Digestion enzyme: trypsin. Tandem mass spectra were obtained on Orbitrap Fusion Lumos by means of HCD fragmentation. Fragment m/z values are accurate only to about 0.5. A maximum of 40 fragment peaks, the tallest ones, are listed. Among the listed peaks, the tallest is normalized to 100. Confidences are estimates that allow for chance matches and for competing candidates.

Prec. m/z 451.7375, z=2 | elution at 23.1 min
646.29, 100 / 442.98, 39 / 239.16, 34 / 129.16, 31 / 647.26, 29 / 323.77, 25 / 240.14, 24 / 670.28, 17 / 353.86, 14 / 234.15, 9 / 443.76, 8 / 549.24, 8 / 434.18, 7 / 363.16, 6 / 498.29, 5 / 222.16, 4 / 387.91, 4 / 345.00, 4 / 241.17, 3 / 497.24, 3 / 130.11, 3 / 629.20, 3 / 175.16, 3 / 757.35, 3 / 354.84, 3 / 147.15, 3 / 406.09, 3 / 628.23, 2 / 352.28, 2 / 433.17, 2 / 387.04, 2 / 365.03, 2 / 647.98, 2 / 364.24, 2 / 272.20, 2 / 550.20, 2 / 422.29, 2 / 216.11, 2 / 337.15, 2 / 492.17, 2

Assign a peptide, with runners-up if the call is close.
QKPGETSR - 99%

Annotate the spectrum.
* 175.16 = y1
* 239.16 = b2-H2O
* 323.77 = y6^2
* 337.15 = b3-NH3
* 363.16 = y3
* 364.24 = y3 iso1
* 387.91 = y7^2
* 442.98 = p-H2O^2
* 549.24 = y5
* 550.20 = y5 iso1
* 628.23 = y6-H2O
* 629.20 = y6-NH3
* 646.29 = y6
* 647.26 = y6 iso1
* 757.35 = y7-NH3

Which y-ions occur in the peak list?
y1, y3, y5, y6 and y7.